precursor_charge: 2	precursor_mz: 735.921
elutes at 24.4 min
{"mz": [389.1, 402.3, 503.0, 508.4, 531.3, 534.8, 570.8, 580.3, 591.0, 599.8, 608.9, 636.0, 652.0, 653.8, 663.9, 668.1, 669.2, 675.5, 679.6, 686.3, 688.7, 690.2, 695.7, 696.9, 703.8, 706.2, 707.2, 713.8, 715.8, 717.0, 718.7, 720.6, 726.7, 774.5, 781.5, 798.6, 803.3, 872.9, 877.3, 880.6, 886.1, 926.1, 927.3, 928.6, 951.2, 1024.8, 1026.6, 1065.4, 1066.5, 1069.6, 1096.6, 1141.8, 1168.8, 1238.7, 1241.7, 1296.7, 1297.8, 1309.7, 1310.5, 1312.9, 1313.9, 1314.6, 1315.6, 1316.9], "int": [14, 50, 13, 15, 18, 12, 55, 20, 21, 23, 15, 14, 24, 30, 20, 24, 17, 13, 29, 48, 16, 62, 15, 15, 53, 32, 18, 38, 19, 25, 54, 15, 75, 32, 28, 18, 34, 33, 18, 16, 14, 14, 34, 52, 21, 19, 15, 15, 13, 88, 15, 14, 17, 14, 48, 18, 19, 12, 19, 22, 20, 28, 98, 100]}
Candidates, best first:
* [TMTpro]-TNAVIHEVQR 99%
Modified residues: a TMTpro tag on the N-terminus
Formula: C57[13C]7H108N18[15N]2O19
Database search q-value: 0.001
Stretches of unproven order: N2-A3, V8-Q9
Fragment assignments:
y3	402.3
y4	531.3
y5	668.1
b4	690.2
prec-18^2+	726.7
y6	781.5
b5	803.3
y7	880.6
y9	1065.4
b7	1069.6
b9	1296.7

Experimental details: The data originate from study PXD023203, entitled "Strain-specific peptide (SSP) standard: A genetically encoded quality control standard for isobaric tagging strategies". The sample was obtained from Mus musculus. The sample: material: liver; mixed channels: liver from 8 mouse strains (129S1/SvImJ, A/J, C57BL/6J, CAST/EiJ, NOD/ShiLtJ, NZO/HlLtJ, PWK/PhJ, WSB/EiJ). Protein cleavage by trypsin. The spectra come from Orbitrap Eclipse, and fragmentation was by CID. Low-resolution MS/MS; allow 0.5 m/z on fragment masses.